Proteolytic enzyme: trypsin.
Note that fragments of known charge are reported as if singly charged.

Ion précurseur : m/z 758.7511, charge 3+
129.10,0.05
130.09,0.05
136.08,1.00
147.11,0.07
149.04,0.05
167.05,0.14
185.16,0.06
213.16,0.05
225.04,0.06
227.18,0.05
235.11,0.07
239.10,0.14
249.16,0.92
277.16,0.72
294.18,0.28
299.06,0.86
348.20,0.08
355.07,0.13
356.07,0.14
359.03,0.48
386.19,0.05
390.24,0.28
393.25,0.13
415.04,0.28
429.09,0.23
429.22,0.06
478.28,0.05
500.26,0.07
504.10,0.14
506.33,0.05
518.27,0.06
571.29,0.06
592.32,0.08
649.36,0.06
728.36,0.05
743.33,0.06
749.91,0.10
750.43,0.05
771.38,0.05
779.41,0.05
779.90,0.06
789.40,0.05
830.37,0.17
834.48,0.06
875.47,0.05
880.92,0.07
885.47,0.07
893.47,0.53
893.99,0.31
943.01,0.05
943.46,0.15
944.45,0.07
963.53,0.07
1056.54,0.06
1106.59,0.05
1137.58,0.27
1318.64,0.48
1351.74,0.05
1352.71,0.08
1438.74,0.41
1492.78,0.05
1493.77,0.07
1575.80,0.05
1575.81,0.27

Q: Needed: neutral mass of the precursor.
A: 2273.231 Da, obtained as 3 × (m/z − 1.00728).

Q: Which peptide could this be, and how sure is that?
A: YLLVPLHSTLSSEEQALVFK (very strong)

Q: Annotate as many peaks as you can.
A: immonium Y = 136.08; a2 = 249.16; b2 = 277.16; y16²⁺ = 893.47; y13 = 1438.74; b3 = 390.24; y2 = 294.18; y10 = 1137.58; y3 = 393.25; int(PLH) = 348.20; y1 = 147.11; y8 = 963.53; int(PLHSTL) = 649.36; int(LV-CO) = 185.16; y7 = 834.48; y14-NH3²⁺ = 779.90; y14 = 1575.80; y17²⁺ = 943.01; y1-NH3 = 130.09; y4 = 506.33; int(LL) = 227.18; y1-H2O = 129.10; y14-H2O²⁺ = 779.41; int(LV) = 213.16

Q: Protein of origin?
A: RNA helicase (LOC113495785, A0A7E5VQB6, Trichoplusia ni), residues 764 to 783.

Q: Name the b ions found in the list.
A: b2 and b3.

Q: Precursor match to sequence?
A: The theoretical m/z is 758.7509, which gives an error of +0.3 ppm.

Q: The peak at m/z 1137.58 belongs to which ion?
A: The signal at m/z 1137.58 is annotated y10: the last 10 residues (SSEEQALVFK), charge 1+.